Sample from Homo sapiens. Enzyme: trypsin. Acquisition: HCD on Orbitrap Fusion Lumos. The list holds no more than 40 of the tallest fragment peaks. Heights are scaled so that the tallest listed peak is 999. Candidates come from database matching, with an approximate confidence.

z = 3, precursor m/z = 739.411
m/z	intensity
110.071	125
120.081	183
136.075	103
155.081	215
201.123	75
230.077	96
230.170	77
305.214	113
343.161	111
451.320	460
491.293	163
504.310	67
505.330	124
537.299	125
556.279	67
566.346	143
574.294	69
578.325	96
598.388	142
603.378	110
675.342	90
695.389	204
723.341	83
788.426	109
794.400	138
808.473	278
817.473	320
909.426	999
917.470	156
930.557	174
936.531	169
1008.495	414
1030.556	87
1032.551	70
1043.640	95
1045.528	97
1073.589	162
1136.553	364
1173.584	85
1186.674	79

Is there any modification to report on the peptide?
Yes. Modification list: a TMTpro tag on the N-terminus.

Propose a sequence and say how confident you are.
(tmtpro)-AQVVDLLQQELTAAEQR (confidence 0.99)

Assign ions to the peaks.
574.29 = y(5), 675.34 = y(6), 788.43 = y(7), 917.47 = y(8), 1045.53 = y(9), 1173.58 = y(10), 504.31 = b(2), 603.38 = b(3), 817.47 = b(5), 930.56 = b(6), 1043.64 = b(7), 556.28 = y(5)-H2O, 305.21 = whole tag